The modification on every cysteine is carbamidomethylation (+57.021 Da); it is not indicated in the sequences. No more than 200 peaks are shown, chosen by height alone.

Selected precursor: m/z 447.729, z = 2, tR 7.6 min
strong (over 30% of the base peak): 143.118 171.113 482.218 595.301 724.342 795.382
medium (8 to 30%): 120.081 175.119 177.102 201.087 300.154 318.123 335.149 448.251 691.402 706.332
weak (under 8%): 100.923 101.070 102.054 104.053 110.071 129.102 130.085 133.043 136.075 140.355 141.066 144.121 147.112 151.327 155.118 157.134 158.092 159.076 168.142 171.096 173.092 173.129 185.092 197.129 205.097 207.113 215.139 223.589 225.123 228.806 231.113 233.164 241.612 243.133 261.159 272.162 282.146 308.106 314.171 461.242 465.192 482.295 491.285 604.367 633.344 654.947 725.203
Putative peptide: VAELFCR, probability 99%
Theoretical neutral mass: 893.4429 Da | Explained intensity: 83% | Bonds covered: 6 of 6 | Measured neutral mass: 893.443 Da
Interpreted peaks:
102.054	immonium E
120.081	immonium F
133.043	immonium C(cam)
143.118	a2
144.121	a2 13C
158.092	y1-17
171.113	b2
173.092	int(AE-28)
175.119	y1
201.087	int(AE)
215.139	int(EL-28)
225.123	int(EL-18)
233.164	int(LF-28)
243.133	int(EL)
261.159	int(LF)
272.162	a3
282.146	b3-18
300.154	b3
308.106	int(FC)
314.171	int(AEL)
318.123	y2-17
335.149	y2
461.242	int(AELF)
465.192	y3-17
482.218	y3
595.301	y4
706.332	y5-18
724.342	y5
795.382	y6

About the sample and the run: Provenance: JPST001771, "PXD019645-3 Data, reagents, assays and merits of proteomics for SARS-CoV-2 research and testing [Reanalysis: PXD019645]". The sample: material: cells. Proteins were proteolysed with trypsin. MS used: Orbitrap Fusion Lumos.